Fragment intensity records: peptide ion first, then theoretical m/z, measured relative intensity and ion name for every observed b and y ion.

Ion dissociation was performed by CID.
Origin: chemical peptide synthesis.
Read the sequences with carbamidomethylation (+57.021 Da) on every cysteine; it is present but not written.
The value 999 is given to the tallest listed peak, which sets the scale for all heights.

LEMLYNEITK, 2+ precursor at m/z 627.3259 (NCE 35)
{1140.561, 31} [y9]
{1107.539, 48} [b9]
{1011.518, 999} [y8]
{1006.491, 56} [b8]
{893.407, 22} [b7]
{880.477, 440} [y7]
{767.393, 908} [y6]
{764.365, 25} [b6]
{650.322, 79} [b5]
{604.330, 330} [y5]
{570.784, 36} [y9^2+]
{506.263, 259} [y8^2+]
{490.287, 66} [y4]
{487.258, 196} [b4]
{384.200, 3} [y6^2+]
{374.174, 295} [b3]
{361.245, 42} [y3]
{248.160, 55} [y2]
{243.134, 437} [b2]

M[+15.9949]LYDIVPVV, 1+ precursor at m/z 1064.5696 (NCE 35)
{947.491, 155} [b8]
{848.422, 40} [b7]
{804.450, 4} [y7]
{751.370, 999} [b6]
{652.301, 170} [b5]
{641.387, 12} [y6]
{539.217, 50} [b4]
{526.360, 5} [y5]
{424.190, 30} [b3]
{413.276, 52} [y4]
{314.207, 2} [y3]

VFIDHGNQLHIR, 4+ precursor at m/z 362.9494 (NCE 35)
{837.469, 1} [y7]
{783.378, 1} [b7]
{780.448, 1} [y6]
{675.357, 1} [y11^2+]
{666.405, 1} [y5]
{581.294, 1} [b10^2+]
{545.281, 16} [y9^2+]
{538.346, 3} [y4]
{487.768, 18} [y8^2+]
{475.255, 3} [b4]
{456.222, 1} [b8^2+]
{450.574, 999} [y11^3+]
{425.560, 22} [b11^3+]
{425.262, 22} [y3]
{419.238, 27} [y7^2+]
{401.551, 942} [y10^3+]
{390.727, 4} [y6^2+]
{387.865, 4} [b10^3+]
{335.171, 1} [b6^2+]
{333.706, 1} [y5^2+]
{325.514, 58} [y8^3+]
{306.661, 3} [b5^2+]
{288.203, 7} [y2]
{269.677, 2} [y4^2+]
{260.821, 3} [y6^3+]
{247.144, 66} [b2]
{213.135, 3} [y3^2+]
{175.119, 2} [y1]

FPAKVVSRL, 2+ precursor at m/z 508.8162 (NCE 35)
{885.531, 11} [b8]
{869.557, 41} [y8]
{772.504, 475} [y7]
{729.429, 12} [b7]
{701.467, 485} [y6]
{642.397, 58} [b6]
{573.372, 999} [y5]
{543.329, 100} [b5]
{474.303, 605} [y4]
{444.261, 365} [b4]
{443.269, 320} [b8^2+]
{435.282, 918} [y8^2+]
{386.756, 169} [y7^2+]
{375.235, 139} [y3]
{365.218, 1} [b7^2+]
{351.237, 117} [y6^2+]
{321.702, 6} [b6^2+]
{316.166, 178} [b3]
{288.203, 23} [y2]
{287.190, 1} [y5^2+]
{272.168, 2} [b5^2+]
{245.128, 234} [b2]
{222.634, 1} [b4^2+]